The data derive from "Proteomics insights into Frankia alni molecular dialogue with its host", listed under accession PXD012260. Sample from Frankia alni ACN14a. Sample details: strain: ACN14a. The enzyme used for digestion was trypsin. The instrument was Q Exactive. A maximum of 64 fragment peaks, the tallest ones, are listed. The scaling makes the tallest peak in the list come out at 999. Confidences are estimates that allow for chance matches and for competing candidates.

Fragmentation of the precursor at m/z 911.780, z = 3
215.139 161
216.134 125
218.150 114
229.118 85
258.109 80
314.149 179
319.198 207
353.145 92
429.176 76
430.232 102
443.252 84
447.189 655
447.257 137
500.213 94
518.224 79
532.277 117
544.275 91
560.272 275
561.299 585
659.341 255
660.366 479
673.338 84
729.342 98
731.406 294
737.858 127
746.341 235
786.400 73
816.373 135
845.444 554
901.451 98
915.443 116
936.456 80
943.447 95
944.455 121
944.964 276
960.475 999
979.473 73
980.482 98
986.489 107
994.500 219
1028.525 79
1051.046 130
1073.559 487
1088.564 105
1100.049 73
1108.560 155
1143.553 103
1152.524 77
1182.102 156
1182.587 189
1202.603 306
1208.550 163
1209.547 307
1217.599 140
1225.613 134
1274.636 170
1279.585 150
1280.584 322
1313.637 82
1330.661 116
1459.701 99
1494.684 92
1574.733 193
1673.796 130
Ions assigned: 216.13 [internal-SK], 218.15 [y2], 229.12 [internal-DI], 258.11 [internal-EQ], 319.20 [y3], 353.15 [b4-H2O], 430.23 [y4-NH3], 447.19 [internal-DPSF], 447.26 [y4], 500.21 [b5-H2O], 518.22 [b5], 544.28 [y5-NH3], 560.27 [internal-PSFDI], 561.30 [y5], 659.34 [internal-PSFDIV], 660.37 [y6], 731.41 [y7], 746.34 [b7], 845.44 [y8], 901.45 [y16(2+)], 936.46 [y17-NH3(2+)], 943.45 [y9-NH3], 944.96 [y17(2+)], 960.48 [y9], 994.50 [y18(2+)], 1051.05 [y19(2+)], 1073.56 [y10], 1100.05 [y20-NH3(2+)], 1108.56 [y20(2+)], 1182.10 [y21(2+)], 1202.60 [y11], 1225.61 [y22(2+)], 1274.64 [b12], 1313.64 [y12-NH3], 1330.66 [y12], 1459.70 [y13], 1574.73 [y14], 1673.80 [y15]
Peptide: ADPSFDIVSKVDEQEIDNAVNQTAK - very strong
PTMs: none; Chemical formula: C116H185N31O45; Theoretical neutral mass: 2732.3141 Da; Bonds covered: 21 of 24; Protein match: Nucleotide-binding protein FRAAL1054 (FRAAL1054, Q0RRU6); Residues: 2-26; Organism: Frankia alni; Residues the ladder does not order: A1-P3, A24-K25